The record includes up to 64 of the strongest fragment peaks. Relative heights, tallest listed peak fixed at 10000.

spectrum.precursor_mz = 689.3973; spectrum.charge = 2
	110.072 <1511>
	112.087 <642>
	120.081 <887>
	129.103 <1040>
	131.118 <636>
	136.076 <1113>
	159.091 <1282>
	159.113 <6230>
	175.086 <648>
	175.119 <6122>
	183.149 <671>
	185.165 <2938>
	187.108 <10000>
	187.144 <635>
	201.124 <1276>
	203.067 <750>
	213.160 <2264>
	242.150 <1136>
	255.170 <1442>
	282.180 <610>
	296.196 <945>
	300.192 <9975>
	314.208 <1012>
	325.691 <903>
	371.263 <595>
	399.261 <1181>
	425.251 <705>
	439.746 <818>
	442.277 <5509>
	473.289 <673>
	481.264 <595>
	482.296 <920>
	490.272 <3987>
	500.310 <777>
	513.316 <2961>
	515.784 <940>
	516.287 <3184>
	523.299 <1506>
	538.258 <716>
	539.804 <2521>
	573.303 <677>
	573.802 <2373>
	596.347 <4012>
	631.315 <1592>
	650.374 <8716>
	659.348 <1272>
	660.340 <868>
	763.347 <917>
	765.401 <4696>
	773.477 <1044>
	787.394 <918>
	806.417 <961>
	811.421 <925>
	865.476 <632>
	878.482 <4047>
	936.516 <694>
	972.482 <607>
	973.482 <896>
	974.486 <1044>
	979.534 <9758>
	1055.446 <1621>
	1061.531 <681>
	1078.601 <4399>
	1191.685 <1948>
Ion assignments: 187.108 is b2 | 300.192 is b3 | 979.534 is y9 | 650.374 is y6 | 159.113 is a2 | 175.119 is y1 | 442.277 is y4 | 765.401 is y7 | 1078.601 is y10 | 878.482 is y8 | 596.347 is y11²⁺ | 490.272 is y9²⁺ | 513.316 is y5 | 185.165 is internal VL-CO | 539.804 is y10²⁺ | 213.160 is internal VL | 1191.685 is y11 | 110.072 is H immonium | 201.124 is internal VT | 399.261 is b4 | 314.208 is internal LVT | 296.196 is internal LVT-H2O | 482.296 is b5-H2O | 325.691 is y6²⁺ | 439.746 is y8²⁺ | 500.310 is b5 | 425.251 is y4-NH3 | 936.516 is b9 | 112.087 is R-NH3 immonium | 865.476 is b8 | 282.180 is b3-H2O | 371.263 is a4 | 481.264 is y9-H2O²⁺
Hits:
1. SVLVTLDHAPGLR | 99%
Modified residues: none
Theoretical neutral mass: 1376.7776 Da
Share of listed intensity explained: 76%
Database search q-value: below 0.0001
Observed mass: 1376.780 Da
Residues the ladder does not order: S1-V2, P10-L12

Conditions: Species: Frankia alni ACN14a. The sample: strain: ACN14a. Proteins were cut into peptides with trypsin. Instrument: Q Exactive.